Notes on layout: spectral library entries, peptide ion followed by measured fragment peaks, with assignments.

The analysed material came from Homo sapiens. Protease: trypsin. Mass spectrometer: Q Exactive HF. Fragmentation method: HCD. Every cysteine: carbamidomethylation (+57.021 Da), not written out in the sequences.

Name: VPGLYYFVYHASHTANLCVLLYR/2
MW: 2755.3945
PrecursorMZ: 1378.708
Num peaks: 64
138.055 185
153.239 239
153.295 223
155.082 166
175.119 461 y1
251.150 197
254.150 163 b3
268.166 475 internal-PGL
338.182 211 y2
339.239 249 a4
367.234 161 b4
403.234 252
431.229 450 internal-PGLY
451.266 227 y3
502.302 180 a5
530.298 222 b5
564.350 279 y4
566.293 177
594.291 401 internal-PGLYY
665.365 192 a6
693.361 200 b6
713.365 186
741.361 410 internal-PGLYYF
812.435 244 a7
823.451 197 y6
840.429 637 b7
909.962 149
939.499 335 b8
959.495 165
1003.494 192
1033.028 197
1050.572 188 y8
1102.561 173 b9
1114.561 248
1121.615 290 y9
1196.089 203
1211.617 182 a10
1212.610 188
1222.659 379 y10
1239.622 286 b10
1240.619 319 b10 13C
1281.147 435
1310.661 270 b11
1311.663 340 b11 13C
1329.673 487
1359.721 414 y11
1360.725 434 y11 13C
1361.707 305
1370.202 711 precursor-NH3(2+)
1398.704 174
1446.752 801 y12
1447.753 868 y12 13C
1517.791 886 y13
1518.790 959 y13 13C
1654.848 712 y14
1655.852 999 y14 13C
1817.930 550
1818.914 953
1819.894 468
1917.009 181
1917.981 394
1918.959 185
2065.051 251
2228.125 153
Chance of being right: 0.99

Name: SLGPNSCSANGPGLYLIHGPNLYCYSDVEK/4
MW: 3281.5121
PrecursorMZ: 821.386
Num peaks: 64
127.086 123 internal-GP-CO
129.102 131 y1-H2O
130.086 121 y1-NH3
133.042 121 imm(C(cam))
136.075 699 imm(Y)
147.112 195 y1
155.081 253 internal-GP
173.128 999 a2
201.122 300 b2
212.102 249 internal-PN
224.102 82
249.158 89 internal-LY-CO
251.149 77 internal-IH
258.144 307 b3
268.164 123 internal-LGP
269.123 147 internal-GPN
276.154 213 y2
277.154 148 internal-LY
297.191 124
299.133 72 internal-PNS
324.098 84 internal-YC
356.154 88 internal-GPNS
375.222 227 y3
469.240 115 b5
490.250 117 y4
515.153 90
521.234 88
526.155 91 internal-CYSD
527.296 118 internal-YLIH
544.310 123 internal-PGLYL
577.282 262 y5
740.342 435 y6
746.701 179 y19(3+)
785.318 93 b8-H2O
788.298 117
791.350 527 y13(2+)
794.454 105
795.423 105
828.298 75
845.319 163
847.890 172 y14(2+)
851.478 101
856.357 73 b9-H2O
900.372 667 y7
904.433 260 y15(2+)
908.497 130
985.966 600 y16(2+)
1014.495 81
1027.418 74 b11-H2O
1028.405 86 b11-NH3
1042.507 112 y17(2+)
1045.436 136 b11
1063.431 365 y8
1071.018 290 y18(2+)
1119.550 347 y19(2+)
1121.029 78
1148.065 112 y20(2+)
1149.044 102
1164.472 80
1182.481 156 b13-NH3
1205.086 79 y21(2+)
1387.612 232 y11
1444.633 574 y12
1581.695 271 y13
Chance of being right: 0.99